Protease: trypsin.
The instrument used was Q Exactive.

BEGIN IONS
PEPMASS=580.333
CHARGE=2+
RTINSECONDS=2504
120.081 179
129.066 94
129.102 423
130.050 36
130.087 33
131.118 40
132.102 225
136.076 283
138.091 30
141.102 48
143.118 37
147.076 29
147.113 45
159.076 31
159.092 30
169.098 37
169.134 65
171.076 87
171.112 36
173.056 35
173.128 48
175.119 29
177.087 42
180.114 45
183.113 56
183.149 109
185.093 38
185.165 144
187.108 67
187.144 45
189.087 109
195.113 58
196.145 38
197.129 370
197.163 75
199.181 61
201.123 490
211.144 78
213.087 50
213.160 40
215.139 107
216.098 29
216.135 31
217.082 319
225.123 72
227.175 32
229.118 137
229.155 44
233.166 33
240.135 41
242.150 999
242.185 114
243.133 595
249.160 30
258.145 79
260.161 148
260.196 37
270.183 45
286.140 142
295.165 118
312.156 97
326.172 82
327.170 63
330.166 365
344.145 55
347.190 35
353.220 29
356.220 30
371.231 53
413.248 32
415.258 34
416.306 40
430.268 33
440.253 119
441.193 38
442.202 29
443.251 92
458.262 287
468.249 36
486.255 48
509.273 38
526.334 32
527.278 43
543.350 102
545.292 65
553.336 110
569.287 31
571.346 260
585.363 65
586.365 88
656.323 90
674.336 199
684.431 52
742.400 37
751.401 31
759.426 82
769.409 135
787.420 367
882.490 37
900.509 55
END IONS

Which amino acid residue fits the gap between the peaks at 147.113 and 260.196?
They sit 113.083 apart, and that matches leucine or isoleucine (L/I) (residue mass 113.084).

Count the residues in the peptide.
It contains 10 residues.

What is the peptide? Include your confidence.
1. TVEKLEAELK: 98%

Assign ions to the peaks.
y1-H2O+: 129.102
y1-NH3+: 130.087
y1+: 147.113
a2+: 173.128
b2-H2O+: 183.113
b2+: 201.123
y2-H2O+: 242.185
y2+: 260.196
y5++: 295.165
b3-H2O+: 312.156
b3+: 330.166
y3-H2O+: 371.231
a4+: 430.268
b4-H2O+: 440.253
y4-NH3+: 443.251
b4+: 458.262
a5+: 543.350
b5-H2O+: 553.336
b5+: 571.346

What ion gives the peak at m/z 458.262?
m/z 458.262 = b4+; the first 4 residues (TVEK), charge 1+.

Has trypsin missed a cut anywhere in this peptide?
Missed sites: 1, after K4.